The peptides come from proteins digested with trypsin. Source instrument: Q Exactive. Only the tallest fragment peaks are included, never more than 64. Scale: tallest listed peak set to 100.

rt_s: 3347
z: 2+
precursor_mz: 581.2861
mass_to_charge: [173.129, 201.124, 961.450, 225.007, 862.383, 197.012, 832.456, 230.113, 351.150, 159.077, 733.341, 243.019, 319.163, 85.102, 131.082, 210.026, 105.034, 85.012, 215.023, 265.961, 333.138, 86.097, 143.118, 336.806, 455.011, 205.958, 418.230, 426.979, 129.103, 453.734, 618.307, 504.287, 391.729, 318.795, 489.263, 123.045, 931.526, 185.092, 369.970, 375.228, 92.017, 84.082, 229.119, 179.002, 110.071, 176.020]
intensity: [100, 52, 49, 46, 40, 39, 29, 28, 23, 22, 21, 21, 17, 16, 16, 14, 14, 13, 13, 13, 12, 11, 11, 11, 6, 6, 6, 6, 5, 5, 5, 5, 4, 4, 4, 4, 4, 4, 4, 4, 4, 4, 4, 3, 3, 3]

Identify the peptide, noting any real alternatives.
{"SIVEDEAVGDK": "very strong"}

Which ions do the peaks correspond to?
{"immonium K-NH3": 84.082, "immonium L/I": 86.097, "y1-H2O": 129.103, "a2": 173.129, "b2": 201.124, "internal-VE": 229.119, "y3": 319.163, "y4": 418.230, "y5": 489.263, "y6": 618.307, "y7": 733.341, "y8": 862.383, "y9": 961.450}

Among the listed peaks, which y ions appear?
y3, y4, y5, y6, y7, y8 and y9.

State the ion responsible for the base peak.
The peak at m/z 173.129 is the ion a2, which here means the first 2 residues (SI), charge 1+, minus CO.

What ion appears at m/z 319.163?
m/z 319.163 is assigned as y3, that is, the last 3 residues (GDK), charge 1+.

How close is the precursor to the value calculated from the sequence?
The calculated m/z is 581.2853, so the error is +1.3 ppm.